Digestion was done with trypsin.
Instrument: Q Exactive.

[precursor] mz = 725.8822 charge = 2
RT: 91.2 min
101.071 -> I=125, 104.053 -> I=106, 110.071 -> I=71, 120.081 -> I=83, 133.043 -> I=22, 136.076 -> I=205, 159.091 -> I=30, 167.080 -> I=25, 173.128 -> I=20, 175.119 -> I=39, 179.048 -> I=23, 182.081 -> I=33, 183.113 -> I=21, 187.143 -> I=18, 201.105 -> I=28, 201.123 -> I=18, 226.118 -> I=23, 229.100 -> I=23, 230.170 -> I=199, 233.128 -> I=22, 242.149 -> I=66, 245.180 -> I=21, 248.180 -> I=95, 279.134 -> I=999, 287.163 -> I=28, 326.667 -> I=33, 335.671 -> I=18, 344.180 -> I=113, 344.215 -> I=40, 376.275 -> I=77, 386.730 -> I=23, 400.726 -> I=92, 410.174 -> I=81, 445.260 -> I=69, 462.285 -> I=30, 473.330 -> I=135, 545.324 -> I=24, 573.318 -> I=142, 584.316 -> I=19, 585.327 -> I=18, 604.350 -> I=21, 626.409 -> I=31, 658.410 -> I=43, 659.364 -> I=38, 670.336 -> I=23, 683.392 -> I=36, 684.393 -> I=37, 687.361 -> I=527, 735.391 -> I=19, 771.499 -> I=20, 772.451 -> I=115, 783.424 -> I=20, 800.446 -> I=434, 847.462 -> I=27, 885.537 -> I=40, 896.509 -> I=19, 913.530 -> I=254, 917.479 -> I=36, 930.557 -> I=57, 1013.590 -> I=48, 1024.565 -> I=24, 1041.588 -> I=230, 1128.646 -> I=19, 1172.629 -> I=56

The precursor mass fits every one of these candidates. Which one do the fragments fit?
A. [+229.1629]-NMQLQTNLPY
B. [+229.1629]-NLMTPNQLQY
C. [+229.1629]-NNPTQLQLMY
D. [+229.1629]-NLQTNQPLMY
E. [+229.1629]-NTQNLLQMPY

E. Matches among the b and y ions: 4 for A, 2 for B, 2 for C, 3 for D and 11 for E.

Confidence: confident
Peak annotations: 182.08 [y1 +Y], 279.13 [y2 +P], 410.17 [y3 +M], 344.22 [b1 +[+229.1629]-N], 445.26 [b2 +T], 573.32 [b3 +Q], 687.36 [b4 +N], 800.45 [b5 +L], 913.53 [b6 +L], 1041.59 [b7 +Q], 1172.63 [b8 +M], 670.34 [b4-NH3], 783.42 [b5-NH3], 896.51 [b6-NH3], 1024.57 [b7-NH3], 545.32 [a3], 659.36 [a4], 772.45 [a5], 885.54 [a6], 1013.59 [a7], 201.11 [int MP-CO], 229.10 [int MP], 242.15 [int LQ], 101.07 [immonium Q], 104.05 [immonium M], 136.08 [immonium Y], 230.17 [intact tag]